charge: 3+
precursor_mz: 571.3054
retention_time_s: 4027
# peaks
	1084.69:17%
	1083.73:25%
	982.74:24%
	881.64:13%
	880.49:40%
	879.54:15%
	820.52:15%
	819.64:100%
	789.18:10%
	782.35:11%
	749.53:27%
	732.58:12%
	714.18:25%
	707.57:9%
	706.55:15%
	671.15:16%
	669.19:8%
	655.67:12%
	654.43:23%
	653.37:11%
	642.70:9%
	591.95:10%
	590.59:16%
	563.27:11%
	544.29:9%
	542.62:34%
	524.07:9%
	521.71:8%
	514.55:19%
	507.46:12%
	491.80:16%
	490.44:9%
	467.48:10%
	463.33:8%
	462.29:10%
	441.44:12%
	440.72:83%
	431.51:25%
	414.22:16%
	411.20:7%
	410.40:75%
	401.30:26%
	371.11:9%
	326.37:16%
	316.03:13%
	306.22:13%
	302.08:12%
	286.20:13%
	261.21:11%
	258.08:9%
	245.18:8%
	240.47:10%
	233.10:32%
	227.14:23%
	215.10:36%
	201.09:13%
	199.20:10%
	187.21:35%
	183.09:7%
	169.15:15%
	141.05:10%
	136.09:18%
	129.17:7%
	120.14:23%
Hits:
* VDADEVTYPAHILLR | near certain, 99%
Mods: none | Mass error: +0.2 ppm | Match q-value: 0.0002 | Precursor neutral mass: 1710.894 Da | Residues the ladder does not order: V1-D2, D4-E5, P9-A10, I12-R15
Ion assignments: Imm-Y 136.09 | a2 187.21 | b2 215.10 | y4 2+ or a3 258.08 | b3 286.20 | y5 2+ 326.37 | y3 or b4 401.30 | y7 2+ 410.40 | y8 2+ 491.80 | y4 514.55 | y9 2+ 542.62 | y10 2+ 591.95 | y12 2+ 714.18 | y13 2+ 749.53 | y7 819.64 | y7 13C 820.52 | y8 982.74 | y9 1083.73 | y9 13C 1084.69

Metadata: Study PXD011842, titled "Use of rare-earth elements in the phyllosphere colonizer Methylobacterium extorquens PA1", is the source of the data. Sample from Methylorubrum extorquens PA1. Sample conditions: strain: PA1; material: bacterial cells. The digestion used trypsin. The mass spectrometer used was Orbitrap Fusion, with HCD as the fragmentation method. Fragment masses are of low resolution, good to about 0.5 m/z.